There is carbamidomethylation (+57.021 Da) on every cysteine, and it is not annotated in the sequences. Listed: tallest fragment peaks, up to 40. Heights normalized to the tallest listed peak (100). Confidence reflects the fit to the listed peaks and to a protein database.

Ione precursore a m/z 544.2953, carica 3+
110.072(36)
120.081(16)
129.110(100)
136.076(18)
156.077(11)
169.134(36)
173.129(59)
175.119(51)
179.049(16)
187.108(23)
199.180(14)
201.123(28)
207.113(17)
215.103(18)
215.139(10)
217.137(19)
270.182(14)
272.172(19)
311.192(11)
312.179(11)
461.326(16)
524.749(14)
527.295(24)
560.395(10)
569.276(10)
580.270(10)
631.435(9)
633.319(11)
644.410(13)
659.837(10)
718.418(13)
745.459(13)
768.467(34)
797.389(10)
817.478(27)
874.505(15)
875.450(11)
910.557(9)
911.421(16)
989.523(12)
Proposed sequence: SLLLGVHNIDQHER (prob. 0.80)
Observed mass: 1629.864 Da
Annotated peaks:
110.072(36) = imm(H)
120.081(16) = n/a
129.110(100) = n/a
136.076(18) = n/a
156.077(11) = n/a
169.134(36) = n/a
173.129(59) = a(2)
175.119(51) = y(1)
179.049(16) = n/a
187.108(23) = n/a
199.180(14) = n/a
201.123(28) = b(2)
207.113(17) = n/a
215.103(18) = n/a
215.139(10) = n/a
217.137(19) = n/a
270.182(14) = internal LGV
272.172(19) = n/a
311.192(11) = n/a
312.179(11) = n/a
461.326(16) = n/a
524.749(14) = y(8)++
527.295(24) = n/a
560.395(10) = n/a
569.276(10) = y(4)
580.270(10) = n/a
631.435(9) = n/a
633.319(11) = n/a
644.410(13) = n/a
659.837(10) = n/a
718.418(13) = n/a
745.459(13) = n/a
768.467(34) = n/a
797.389(10) = y(6)
817.478(27) = n/a
874.505(15) = n/a
875.450(11) = n/a
910.557(9) = n/a
911.421(16) = n/a
989.523(12) = n/a

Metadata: The sample comes from Homo sapiens. The sample: material: brain tissue, entorhinal cortex; clinical group: Alzheimer's disease (Braak stage III-IV); extract: NAS-d3 chemical acetylation, unenriched peptides (global proteome and acetylome). Digest: trypsin. How were the spectra acquired? On Q Exactive HF, using HCD.